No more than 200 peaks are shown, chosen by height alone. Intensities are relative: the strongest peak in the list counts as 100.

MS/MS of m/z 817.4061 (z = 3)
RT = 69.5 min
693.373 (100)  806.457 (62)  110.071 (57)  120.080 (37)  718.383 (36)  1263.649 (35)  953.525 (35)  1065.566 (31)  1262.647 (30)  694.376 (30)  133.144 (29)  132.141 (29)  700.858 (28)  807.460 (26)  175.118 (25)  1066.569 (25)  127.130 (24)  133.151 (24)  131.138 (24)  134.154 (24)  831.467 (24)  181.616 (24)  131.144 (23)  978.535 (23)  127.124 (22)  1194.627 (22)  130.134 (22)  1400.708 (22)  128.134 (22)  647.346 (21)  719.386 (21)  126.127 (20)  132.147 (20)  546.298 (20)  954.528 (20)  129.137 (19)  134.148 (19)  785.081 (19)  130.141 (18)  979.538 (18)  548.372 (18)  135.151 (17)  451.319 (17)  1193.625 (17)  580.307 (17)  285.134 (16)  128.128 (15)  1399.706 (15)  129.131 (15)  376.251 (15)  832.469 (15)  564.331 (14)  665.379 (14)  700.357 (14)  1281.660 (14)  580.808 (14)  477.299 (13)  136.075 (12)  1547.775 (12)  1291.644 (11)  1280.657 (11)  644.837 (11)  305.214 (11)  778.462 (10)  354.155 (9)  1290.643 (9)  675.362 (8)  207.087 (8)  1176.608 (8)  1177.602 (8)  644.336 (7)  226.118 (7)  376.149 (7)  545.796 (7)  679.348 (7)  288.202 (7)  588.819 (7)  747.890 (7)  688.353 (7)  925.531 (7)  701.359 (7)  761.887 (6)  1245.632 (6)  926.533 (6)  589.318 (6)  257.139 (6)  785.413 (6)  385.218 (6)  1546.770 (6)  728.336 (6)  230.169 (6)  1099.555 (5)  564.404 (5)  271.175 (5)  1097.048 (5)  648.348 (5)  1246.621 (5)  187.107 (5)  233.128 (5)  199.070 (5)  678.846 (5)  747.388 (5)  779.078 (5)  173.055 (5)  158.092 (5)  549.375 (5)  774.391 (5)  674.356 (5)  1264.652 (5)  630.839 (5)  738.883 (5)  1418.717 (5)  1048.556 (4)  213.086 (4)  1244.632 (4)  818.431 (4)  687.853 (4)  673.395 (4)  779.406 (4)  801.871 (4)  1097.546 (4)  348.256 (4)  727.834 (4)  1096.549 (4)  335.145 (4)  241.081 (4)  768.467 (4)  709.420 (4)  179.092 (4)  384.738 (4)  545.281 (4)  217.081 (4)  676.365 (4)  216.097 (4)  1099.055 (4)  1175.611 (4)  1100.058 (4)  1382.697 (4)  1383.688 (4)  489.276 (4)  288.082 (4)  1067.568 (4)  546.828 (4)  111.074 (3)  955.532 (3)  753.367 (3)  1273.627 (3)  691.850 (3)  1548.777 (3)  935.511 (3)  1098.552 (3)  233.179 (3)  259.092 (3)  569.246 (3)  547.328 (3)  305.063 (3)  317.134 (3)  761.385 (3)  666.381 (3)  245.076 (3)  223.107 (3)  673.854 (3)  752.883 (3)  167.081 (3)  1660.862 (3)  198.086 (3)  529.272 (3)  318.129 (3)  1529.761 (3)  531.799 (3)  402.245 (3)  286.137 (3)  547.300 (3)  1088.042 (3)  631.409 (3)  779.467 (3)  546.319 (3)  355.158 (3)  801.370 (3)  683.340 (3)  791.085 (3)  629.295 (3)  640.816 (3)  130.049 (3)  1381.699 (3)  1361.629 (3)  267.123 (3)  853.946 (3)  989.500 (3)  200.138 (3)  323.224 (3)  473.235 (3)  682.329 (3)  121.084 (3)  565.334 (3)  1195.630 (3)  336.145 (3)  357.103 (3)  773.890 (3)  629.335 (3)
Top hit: (tmtpro)-ATSEIFHS(ph)QSFLATGSNLR
Confidence: very high
Alternative assignments: none close
Share of listed intensity explained: 74%
Backbone bonds with an ion: 18 of 18
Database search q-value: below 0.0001
Protein match: Septin-10 (SEPTIN10, Q9P0V9)
Residues the ladder does not order: none
Annotated peaks: imm. H = 110.07; imm. H isotope = 111.07; imm. F = 120.08; imm. F isotope = 121.08; tag reporter = 126.13; tag reporter = 127.12; tag reporter = 127.13; tag reporter = 128.13; tag reporter = 128.13; tag reporter = 129.13; tag reporter = 129.14; tag reporter = 130.13; tag reporter = 130.14; tag reporter = 131.14; tag reporter = 131.14; tag reporter = 132.14; tag reporter = 132.15; tag reporter = 133.14; tag reporter = 133.15; tag reporter = 134.15; tag reporter = 134.15; tag reporter = 135.15; y(1)-NH3 = 158.09; y(1) = 175.12; internal QS-H2O = 198.09; internal SE-H2O = 199.07; internal QS = 216.10; internal SE = 217.08; internal FH-CO = 257.14; y(2)-NH3 = 271.18; internal FH = 285.13; internal FH isotope = 286.14; y(2) = 288.20; internal HS(ph) = 305.06; cleaved tag = 305.21; internal TSE = 318.13; a(1) = 348.26; b(1) = 376.25; y(3)-NH3 = 385.22; y(3) = 402.25; b(2) = 477.30; y(4) = 489.28; y(5)-NH3 = 529.27; b(7) 2+ = 545.80; y(5) = 546.30; b(3)-H2O = 546.32; y(5) isotope = 547.30; b(3) = 564.33; b(3) isotope = 565.33; b(8)-H3PO4 2+ = 580.31; b(8)-H3PO4 2+ isotope = 580.81; b(8) 2+ = 629.30; y(6)-H2O = 629.34; b(9)-H3PO4 2+ = 644.34; b(9)-H3PO4 2+ isotope = 644.84; y(6) = 647.35; y(6) isotope = 648.35; a(4) = 665.38; a(4) isotope = 666.38; b(4)-H2O = 675.36; b(4)-H2O isotope = 676.37; b(10)-H3PO4 2+ = 687.85; b(10)-H3PO4 2+ isotope = 688.35; b(4) = 693.37; b(4) isotope = 694.38; y(13)-H3PO4 2+ = 700.36; y(7) = 718.38; y(7) isotope = 719.39; b(10)-H2O 2+ = 727.83; b(10)-H2O 2+ isotope = 728.34; b(11)-H3PO4 2+ = 761.39; y(14)-H3PO4 2+ = 773.89; a(5) = 778.46; a(5) isotope = 779.47; b(11)-H2O 2+ = 801.37; b(11)-H2O 2+ isotope = 801.87; b(5) = 806.46; b(5) isotope = 807.46; y(8) = 831.47; y(8) isotope = 832.47; a(6) = 925.53; a(6) isotope = 926.53; b(6)-H2O = 935.51; b(6) = 953.53; b(6) isotope = 954.53; b(6) 2nd isotope = 955.53; y(9) = 978.54; y(9) isotope = 979.54; y(10) = 1065.57; y(10) isotope = 1066.57; y(10) 2nd isotope = 1067.57; y(11)-H2O = 1175.61; y(11)-NH3 = 1176.61; y(11)-NH3 isotope = 1177.60; y(11) = 1193.63; y(11) isotope = 1194.63; y(11) 2nd isotope = 1195.63; y(12)-H3PO4 = 1262.65; y(12)-H3PO4 isotope = 1263.65; y(12)-H3PO4 2nd isotope = 1264.65; y(13)-H3PO4 = 1399.71; y(13)-H3PO4 isotope = 1400.71; y(14)-H3PO4 = 1546.77

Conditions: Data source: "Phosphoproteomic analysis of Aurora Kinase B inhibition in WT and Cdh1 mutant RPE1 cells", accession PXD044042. Source species: Homo sapiens. Protease for the digest: trypsin. The spectra come from Orbitrap Eclipse, and fragmentation was by HCD.